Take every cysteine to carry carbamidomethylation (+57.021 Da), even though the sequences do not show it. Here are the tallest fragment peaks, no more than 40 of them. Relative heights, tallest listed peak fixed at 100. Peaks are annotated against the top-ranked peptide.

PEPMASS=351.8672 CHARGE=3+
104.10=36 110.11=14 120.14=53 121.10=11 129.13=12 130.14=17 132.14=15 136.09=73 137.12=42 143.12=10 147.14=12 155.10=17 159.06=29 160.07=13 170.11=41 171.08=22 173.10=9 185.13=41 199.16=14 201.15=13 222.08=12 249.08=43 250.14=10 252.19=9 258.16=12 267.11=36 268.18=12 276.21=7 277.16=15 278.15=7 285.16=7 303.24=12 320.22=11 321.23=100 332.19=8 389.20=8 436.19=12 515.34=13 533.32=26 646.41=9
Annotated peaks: M immonium (104.10), Y immonium (136.09), y1+ (185.13), b4-H2O++ (252.19), a2+ or y4++ (267.11), b2-H2O+ (277.16), y2-H2O+ (303.24), y2+ (321.23), y3+ (436.19), y4+ (533.32), y5+ (646.41)
Rank 1: MYLLPDK[+8.0142]R[+10.0083]
Estimated confidence: 0.99
Formula: C35[13C]12H78N6[15N]6O12S; Monoisotopic mass: 1052.5808 Da; Matched intensity: 43%; Backbone bonds with an ion: 5 of 7; Organism: Homo sapiens; Observed mass: 1052.580 Da; Order taken from the database: M1-L3

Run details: This sample is of Homo sapiens origin. Note that the instrument was Orbitrap Fusion. Fragment m/z values are accurate only to about 0.5.